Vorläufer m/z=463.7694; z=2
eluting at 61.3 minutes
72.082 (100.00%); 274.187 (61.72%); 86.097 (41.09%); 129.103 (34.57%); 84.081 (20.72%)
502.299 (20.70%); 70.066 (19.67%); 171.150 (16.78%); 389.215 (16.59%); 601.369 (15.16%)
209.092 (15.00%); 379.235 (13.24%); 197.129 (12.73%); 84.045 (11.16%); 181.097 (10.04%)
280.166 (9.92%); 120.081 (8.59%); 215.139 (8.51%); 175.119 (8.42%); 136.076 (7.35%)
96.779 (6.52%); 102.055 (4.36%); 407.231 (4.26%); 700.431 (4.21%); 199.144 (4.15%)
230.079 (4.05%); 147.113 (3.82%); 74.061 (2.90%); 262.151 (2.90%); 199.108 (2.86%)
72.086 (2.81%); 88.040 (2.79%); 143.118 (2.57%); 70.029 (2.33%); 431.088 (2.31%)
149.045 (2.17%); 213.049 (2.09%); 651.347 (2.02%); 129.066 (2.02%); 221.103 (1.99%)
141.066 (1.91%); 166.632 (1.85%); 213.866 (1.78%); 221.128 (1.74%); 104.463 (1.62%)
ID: EPVVIDVR
Confidence: firm, 99%
Alternative assignments: none
Monoisotopic mass: 925.5233 Da | Error: +1.0 ppm | Intensity explained: 69% | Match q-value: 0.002 | Protein match: Acetolactate synthase large subunit (ilvB, P37251) | Residues: 542-549
Assigned peaks: 70.066 = imm P, 72.082 = imm V, 84.045 = imm E-H2O, 86.097 = imm L/I, 88.040 = imm D, 102.055 = a1, 171.150 = VV-CO internal, 175.119 = y1, 197.129 = PV internal, 199.108 = a2, 199.144 = VV internal, 209.092 = b2-H2O, 274.187 = y2, 389.215 = y3, 407.231 = b4-H2O, 502.299 = y4, 601.369 = y5, 700.431 = y6

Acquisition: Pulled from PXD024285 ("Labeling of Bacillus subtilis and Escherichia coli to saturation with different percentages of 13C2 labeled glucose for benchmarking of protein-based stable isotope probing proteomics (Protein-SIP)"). The study covers Escherichia coli and Bacillus subtilis subsp. subtilis 6051-HGW. Sample details: strain: ATCC 6051; material: cells; medium: Bacillus minimal medium with glucose; treatment: glucose-2-13C labeling; dose: 0% 13C2 glucose (natural abundance). Protease for the digest: trypsin. Instrument = Q Exactive Plus; fragmentation = HCD.